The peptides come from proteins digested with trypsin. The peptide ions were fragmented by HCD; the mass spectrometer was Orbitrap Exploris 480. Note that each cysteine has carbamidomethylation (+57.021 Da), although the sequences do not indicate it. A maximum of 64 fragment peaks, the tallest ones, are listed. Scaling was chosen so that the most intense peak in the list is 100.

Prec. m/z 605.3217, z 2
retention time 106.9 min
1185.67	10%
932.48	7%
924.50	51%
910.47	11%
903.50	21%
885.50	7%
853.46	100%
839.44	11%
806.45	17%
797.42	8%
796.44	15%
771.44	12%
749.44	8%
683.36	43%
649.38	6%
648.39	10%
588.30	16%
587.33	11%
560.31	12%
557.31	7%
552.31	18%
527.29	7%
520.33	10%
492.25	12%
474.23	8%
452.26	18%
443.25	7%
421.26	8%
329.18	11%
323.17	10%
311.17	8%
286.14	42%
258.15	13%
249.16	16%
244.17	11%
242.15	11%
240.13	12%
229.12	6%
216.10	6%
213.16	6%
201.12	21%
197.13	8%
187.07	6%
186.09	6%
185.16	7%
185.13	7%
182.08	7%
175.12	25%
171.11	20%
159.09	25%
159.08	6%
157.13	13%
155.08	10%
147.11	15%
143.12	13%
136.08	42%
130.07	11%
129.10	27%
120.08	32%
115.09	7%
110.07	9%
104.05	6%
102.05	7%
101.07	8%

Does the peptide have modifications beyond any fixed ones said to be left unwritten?
No, nothing to report.

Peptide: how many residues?
Its length is 11 residues.

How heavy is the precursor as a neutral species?
First m/z − 1.00728, then × 2: 1208.629 Da.

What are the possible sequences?
GDLAGLMTLYR
Assignment confidence: very high
Alternatives: none

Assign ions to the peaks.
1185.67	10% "unknown"
932.48	7% "unknown"
924.50	51% "y8"
910.47	11% "unknown"
903.50	21% "unknown"
885.50	7% "unknown"
853.46	100% "y7"
839.44	11% "unknown"
806.45	17% "unknown"
797.42	8% "unknown"
796.44	15% "y6"
771.44	12% "unknown"
749.44	8% "unknown"
683.36	43% "y5"
649.38	6% "unknown"
648.39	10% "unknown"
588.30	16% "unknown"
587.33	11% "unknown"
560.31	12% "unknown"
557.31	7% "unknown"
552.31	18% "y4"
527.29	7% "b6"
520.33	10% "unknown"
492.25	12% "unknown"
474.23	8% "unknown"
452.26	18% "unknown"
443.25	7% "unknown"
421.26	8% "unknown"
329.18	11% "unknown"
323.17	10% "unknown"
311.17	8% "unknown"
286.14	42% "b3"
258.15	13% "a3"
249.16	16% "unknown"
244.17	11% "unknown"
242.15	11% "LAG internal"
240.13	12% "unknown"
229.12	6% "unknown"
216.10	6% "unknown"
213.16	6% "unknown"
201.12	21% "unknown"
197.13	8% "unknown"
187.07	6% "unknown"
186.09	6% "unknown"
185.16	7% "unknown"
185.13	7% "unknown"
182.08	7% "unknown"
175.12	25% "y1"
171.11	20% "unknown"
159.09	25% "unknown"
159.08	6% "unknown"
157.13	13% "unknown"
155.08	10% "unknown"
147.11	15% "unknown"
143.12	13% "unknown"
136.08	42% "imm(Y)"
130.07	11% "unknown"
129.10	27% "unknown"
120.08	32% "unknown"
115.09	7% "unknown"
110.07	9% "unknown"
104.05	6% "imm(M)"
102.05	7% "unknown"
101.07	8% "unknown"

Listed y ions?
y1, y4, y5, y6, y7 and y8.